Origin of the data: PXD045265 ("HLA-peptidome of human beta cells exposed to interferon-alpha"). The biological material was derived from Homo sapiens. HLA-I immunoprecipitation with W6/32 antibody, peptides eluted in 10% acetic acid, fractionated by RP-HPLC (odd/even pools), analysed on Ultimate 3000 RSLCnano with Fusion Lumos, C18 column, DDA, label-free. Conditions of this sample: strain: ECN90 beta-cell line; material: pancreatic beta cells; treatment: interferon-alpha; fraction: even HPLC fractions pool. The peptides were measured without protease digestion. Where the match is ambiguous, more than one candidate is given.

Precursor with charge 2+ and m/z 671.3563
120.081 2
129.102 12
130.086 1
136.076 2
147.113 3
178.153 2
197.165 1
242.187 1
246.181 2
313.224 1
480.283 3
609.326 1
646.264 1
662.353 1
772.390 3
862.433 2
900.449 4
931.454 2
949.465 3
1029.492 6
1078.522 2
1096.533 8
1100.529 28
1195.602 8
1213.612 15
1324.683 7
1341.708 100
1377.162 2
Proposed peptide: KLAEQYESFVK
How sure: 99%
Runners-up: n/a
Modified residues: none
Elemental formula: C62H96N14O19
Calculated mass: 1340.6976 Da
Matched intensity: 94%
Cleavages seen: 10 of 10
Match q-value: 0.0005
Protein: Akirin-1 (AKIRIN1, Q9H9L7)
Protein positions: 163-173
Protein's organism: Homo sapiens
Residues whose order the peaks leave open: none
Identified fragments: 120.081: imm. F; 129.102: y1-H2O; 130.086: y1-NH3; 136.076: imm. Y; 147.113: y1; 242.187: b2; 246.181: y2; 313.224: b3; 480.283: y4; 609.326: y5; 662.353: precursor-H2O++; 772.390: y6; 862.433: b7; 900.449: y7; 931.454: b8-H2O; 949.465: b8; 1029.492: y8; 1078.522: b9-H2O; 1096.533: b9; 1100.529: y9; 1195.602: b10; 1213.612: y10; 1341.708: precursor